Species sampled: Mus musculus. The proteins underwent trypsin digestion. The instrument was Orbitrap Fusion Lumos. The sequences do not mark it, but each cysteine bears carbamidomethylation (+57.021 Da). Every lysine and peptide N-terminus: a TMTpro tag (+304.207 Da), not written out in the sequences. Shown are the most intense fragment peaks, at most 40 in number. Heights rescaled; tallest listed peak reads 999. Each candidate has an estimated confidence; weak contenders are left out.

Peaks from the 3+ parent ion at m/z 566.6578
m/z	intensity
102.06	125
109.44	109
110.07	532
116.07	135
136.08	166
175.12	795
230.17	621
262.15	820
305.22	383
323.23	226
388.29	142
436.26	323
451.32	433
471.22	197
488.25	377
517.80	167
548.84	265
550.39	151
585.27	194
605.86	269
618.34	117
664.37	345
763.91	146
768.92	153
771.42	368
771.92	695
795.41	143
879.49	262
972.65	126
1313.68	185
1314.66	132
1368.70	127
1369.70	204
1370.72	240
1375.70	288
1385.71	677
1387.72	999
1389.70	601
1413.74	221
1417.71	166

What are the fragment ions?
- y1+, 175.12
- y2+, 262.15
- y4+, 488.25
- y6++, 517.80
- b1+, 436.26
- b3+, 664.37
- b4++, 548.84
- b5++, 605.86
- y4-NH3+, 471.22
- y5-NH3+, 585.27
- immonium E, 102.06
- cleaved tag, 305.22

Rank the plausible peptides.
1. MLDKNPESR (very strong, 99%)

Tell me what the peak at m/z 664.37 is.
Peak at m/z 664.37, assigned b3+: the first 3 residues (MLD), charge 1+.

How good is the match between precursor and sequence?
Since the calculated m/z is 566.6549, the error works out to +5.2 ppm.

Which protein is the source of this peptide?
Calcium/calmodulin-dependent protein kinase kinase 2 (Camkk2, Q8C078), residues 426 to 434.